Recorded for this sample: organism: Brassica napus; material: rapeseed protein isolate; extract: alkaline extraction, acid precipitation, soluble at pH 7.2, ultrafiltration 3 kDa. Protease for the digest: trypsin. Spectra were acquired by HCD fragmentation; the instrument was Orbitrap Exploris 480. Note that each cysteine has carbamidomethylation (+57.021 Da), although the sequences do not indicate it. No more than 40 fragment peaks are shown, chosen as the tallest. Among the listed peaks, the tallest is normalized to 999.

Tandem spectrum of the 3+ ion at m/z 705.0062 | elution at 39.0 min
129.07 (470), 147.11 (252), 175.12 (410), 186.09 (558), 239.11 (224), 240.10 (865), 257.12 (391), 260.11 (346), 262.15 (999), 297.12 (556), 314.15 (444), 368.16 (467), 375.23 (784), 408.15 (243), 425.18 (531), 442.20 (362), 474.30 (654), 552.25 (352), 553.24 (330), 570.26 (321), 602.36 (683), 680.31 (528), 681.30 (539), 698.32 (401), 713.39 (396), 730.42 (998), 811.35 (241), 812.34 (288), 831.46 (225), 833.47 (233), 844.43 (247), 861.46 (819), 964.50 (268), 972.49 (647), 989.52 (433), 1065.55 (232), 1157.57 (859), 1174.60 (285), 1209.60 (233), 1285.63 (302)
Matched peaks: none
Matches: no reliable match
Observed mass: 2111.997 Da